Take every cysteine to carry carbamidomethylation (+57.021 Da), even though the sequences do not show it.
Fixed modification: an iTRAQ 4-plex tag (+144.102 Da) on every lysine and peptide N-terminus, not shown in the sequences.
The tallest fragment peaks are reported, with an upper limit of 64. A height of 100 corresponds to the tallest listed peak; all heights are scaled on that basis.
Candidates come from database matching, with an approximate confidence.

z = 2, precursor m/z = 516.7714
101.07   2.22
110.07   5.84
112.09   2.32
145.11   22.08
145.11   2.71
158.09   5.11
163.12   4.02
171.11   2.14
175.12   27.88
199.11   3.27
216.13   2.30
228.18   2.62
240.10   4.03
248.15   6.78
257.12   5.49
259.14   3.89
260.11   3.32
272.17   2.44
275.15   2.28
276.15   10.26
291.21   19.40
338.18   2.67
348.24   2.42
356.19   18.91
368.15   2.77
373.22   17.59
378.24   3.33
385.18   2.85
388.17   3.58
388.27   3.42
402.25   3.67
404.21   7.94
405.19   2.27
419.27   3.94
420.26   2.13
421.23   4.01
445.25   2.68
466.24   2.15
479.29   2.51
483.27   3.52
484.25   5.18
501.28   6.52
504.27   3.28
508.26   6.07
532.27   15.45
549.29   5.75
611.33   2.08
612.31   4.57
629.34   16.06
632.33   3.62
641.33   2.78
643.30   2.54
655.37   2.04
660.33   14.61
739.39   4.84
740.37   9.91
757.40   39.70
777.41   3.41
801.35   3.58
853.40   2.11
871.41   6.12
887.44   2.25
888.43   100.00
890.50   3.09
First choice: MQQQPTR
Probability correct: 99%
Elemental formula: C39[13C]3H73N14[15N]O13S
Explained intensity: 56%
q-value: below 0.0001
Protein: ATP-binding cassette sub-family F member 3 (Abcf3, Q8K268)
Location: 320-326
Organism: Mus musculus
Observed mass: 1031.528 Da
Residues whose order the peaks leave open: P5-T6
Fragment annotation: 101.07 = imm. Q, 112.09 = imm. R-NH3, 145.11 = tag ion, 158.09 = y(1)-NH3, 171.11 = int(PT-CO), 175.12 = y(1), 199.11 = int(PT), 248.15 = a(1), 257.12 = int(QQ), 259.14 = y(2)-NH3, 276.15 = b(1), 356.19 = y(3)-NH3, 373.22 = y(3), 385.18 = int(QQQ), 404.21 = b(2), 483.27 = y(4)-H2O, 484.25 = y(4)-NH3, 501.28 = y(4), 504.27 = a(3), 508.26 = p-NH3^2+, 532.27 = b(3), 611.33 = y(5)-H2O, 612.31 = y(5)-NH3, 629.34 = y(5), 632.33 = a(4), 643.30 = b(4)-NH3, 660.33 = b(4), 739.39 = y(6)-H2O, 740.37 = y(6)-NH3, 757.40 = y(6)

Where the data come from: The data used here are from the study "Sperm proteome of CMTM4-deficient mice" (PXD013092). The analysed material came from Mus musculus. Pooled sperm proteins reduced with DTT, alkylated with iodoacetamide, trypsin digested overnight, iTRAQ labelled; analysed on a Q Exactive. Experimental condition: material: sperm; itraq mix: Cmtm4 knockout and wild type. The enzyme used for digestion was trypsin. Analysis was carried out on Q Exactive.